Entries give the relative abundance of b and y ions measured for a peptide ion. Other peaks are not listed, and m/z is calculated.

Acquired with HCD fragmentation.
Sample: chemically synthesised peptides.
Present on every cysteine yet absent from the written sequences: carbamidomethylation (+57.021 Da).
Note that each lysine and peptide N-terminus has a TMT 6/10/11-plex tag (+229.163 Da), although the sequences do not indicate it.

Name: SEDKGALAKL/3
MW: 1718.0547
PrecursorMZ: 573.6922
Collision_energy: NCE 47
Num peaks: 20
132.102 2 y1
317.202 34 b1
446.245 30 b2
459.768 8 b4 2+
488.279 18 b5 2+
489.360 34 y2
523.798 39 b6 2+
560.397 42 y3
561.272 100 b3
579.902 16 y7 2+
615.858 14 b8 2+
637.416 3 y8 2+
673.481 19 y4
701.937 4 y9 2+
744.518 8 y5
801.540 17 y6
975.551 11 b5
1046.588 10 b6
1159.672 4 b7
1230.709 3 b8

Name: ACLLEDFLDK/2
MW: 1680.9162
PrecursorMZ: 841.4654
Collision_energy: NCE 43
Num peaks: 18
301.207 43 b1
376.276 100 y1
461.238 70 b2
491.303 19 y2
574.322 44 b3
604.387 10 y3
687.406 23 b4
751.455 25 y4
816.449 15 b5
866.482 11 y5
931.476 50 b6
995.525 6 y6
1078.544 10 b7
1108.609 6 y7
1191.628 3 b8
1221.693 2 y8
1306.655 10 b9
1381.724 2 y9

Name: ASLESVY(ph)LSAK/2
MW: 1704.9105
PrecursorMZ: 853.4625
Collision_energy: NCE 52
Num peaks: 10
301.207 85 b1
376.276 26 y1
388.239 100 b2
447.313 13 y2
501.323 31 b3
534.345 11 y3
630.366 51 b4
647.429 4 y4
717.398 29 b5
816.466 5 b6

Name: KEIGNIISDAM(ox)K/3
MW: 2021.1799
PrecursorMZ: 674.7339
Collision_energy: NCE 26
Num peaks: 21
297.678 3 y3 2+
355.191 2 y4 2+
358.739 9 b2 2+
376.276 23 y1
398.707 7 y5 2+
415.281 11 b3 2+
443.792 5 b4 2+
455.249 6 y6 2+
500.813 22 b5 2+
523.311 8 y2
557.355 75 b6 2+
594.348 23 y3
613.897 100 b7 2+
657.413 30 b8 2+
709.375 12 y4
714.927 49 b9 2+
750.445 21 b10 2+
796.407 33 y5
823.963 5 b11 2+
909.491 12 y6
1113.703 3 b6

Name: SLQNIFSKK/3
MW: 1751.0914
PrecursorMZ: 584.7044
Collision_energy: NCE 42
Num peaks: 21
317.202 100 b1
367.270 8 y2 2+
376.276 95 y1
410.786 19 y3 2+
430.286 67 b2
484.321 35 y4 2+
540.863 17 y5 2+
558.345 76 b3
597.884 27 y6 2+
661.913 30 y7 2+
672.388 91 b4
688.919 9 b8 2+
718.456 21 y8 2+
733.534 14 y2
785.472 41 b5
820.566 29 y3
932.540 18 b6
967.634 37 y4
1019.572 8 b7
1080.718 7 y5
1194.761 14 y6

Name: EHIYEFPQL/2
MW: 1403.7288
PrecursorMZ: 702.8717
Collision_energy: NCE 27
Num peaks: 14
260.160 5 y2
357.213 100 y3
359.213 1 b1
386.713 4 b4 2+
451.234 28 b5 2+
496.272 6 b2
504.282 13 y4
524.769 33 b6 2+
573.295 11 b7 2+
609.356 11 b3
637.324 18 b8 2+
772.419 7 b4
901.462 21 b5
1048.530 48 b6

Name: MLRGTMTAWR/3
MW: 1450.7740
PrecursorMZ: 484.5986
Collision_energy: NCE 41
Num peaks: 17
175.119 100 y1
315.702 13 b3 2+
344.212 2 b4 2+
361.211 56 b1
394.736 9 b5 2+
432.235 30 y3
460.256 10 b6 2+
474.295 25 b2
489.751 4 y8 2+
510.780 25 b7 2+
533.283 53 y4
546.293 18 y9 2+
664.324 26 y5
765.371 9 y6
822.393 30 y7
1020.553 7 b7
1091.578 3 y9

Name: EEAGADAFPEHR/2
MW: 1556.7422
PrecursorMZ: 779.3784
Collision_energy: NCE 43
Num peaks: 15
175.119 93 y1
312.178 80 y2
359.213 44 b1
488.255 45 b2
538.273 20 y4
559.292 18 b3
616.314 20 b4
685.342 7 y5
687.351 12 b5
756.379 62 y6
802.378 100 b6
873.415 38 b7
1020.484 15 b8
1070.501 6 y10
1199.544 4 y11

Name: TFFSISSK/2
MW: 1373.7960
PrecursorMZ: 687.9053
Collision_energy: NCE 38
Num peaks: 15
331.218 100 b1
332.216 8 y4 2+
376.276 41 y1
463.308 34 y2
478.286 49 b2
550.340 71 y3
625.355 32 b3
663.424 21 y4
712.387 38 b4
750.456 36 y5
825.471 17 b5
897.524 22 y6
912.503 11 b6
999.535 3 b7
1044.593 18 y7